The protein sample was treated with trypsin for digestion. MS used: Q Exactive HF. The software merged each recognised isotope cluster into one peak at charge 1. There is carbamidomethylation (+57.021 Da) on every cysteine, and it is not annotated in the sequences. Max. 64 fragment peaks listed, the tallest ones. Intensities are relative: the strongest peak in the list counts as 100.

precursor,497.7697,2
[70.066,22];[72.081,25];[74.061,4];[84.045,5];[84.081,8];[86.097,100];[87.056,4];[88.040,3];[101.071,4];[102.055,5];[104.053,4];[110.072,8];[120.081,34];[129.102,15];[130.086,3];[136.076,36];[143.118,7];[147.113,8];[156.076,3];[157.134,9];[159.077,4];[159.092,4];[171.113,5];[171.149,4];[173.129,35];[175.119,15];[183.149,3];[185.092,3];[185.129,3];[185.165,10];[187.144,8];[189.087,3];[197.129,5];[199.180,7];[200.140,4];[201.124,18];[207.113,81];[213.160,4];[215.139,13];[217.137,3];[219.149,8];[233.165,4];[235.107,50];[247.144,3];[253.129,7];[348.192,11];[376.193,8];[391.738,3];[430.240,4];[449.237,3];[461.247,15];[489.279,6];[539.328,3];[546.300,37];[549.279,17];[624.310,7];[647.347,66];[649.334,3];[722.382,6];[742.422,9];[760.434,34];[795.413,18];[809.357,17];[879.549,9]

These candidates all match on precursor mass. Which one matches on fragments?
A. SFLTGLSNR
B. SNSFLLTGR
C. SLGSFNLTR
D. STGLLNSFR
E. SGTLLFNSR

SFLTGLSNR, choice A. The matched b and y ions number 9 for A, 1 for B, 2 for C, 2 for D and 2 for E.

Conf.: 99%
Interpreted peaks:
- 175.119: y1
- 376.193: y3
- 489.279: y4
- 546.300: y5
- 647.347: y6
- 760.434: y7
- 235.107: b2
- 348.192: b3
- 449.237: b4
- 742.422: y7-H2O
- 207.113: a2
- 143.118: GL-CO internal
- 159.077: TG internal
- 171.113: GL internal
- 173.129: LS-CO internal
- 187.144: LT-CO internal
- 197.129: LT-H2O internal
- 201.124: LS internal
- 215.139: LT internal
- 74.061: immonium T
- 86.097: immonium L/I
- 87.056: immonium N
- 120.081: immonium F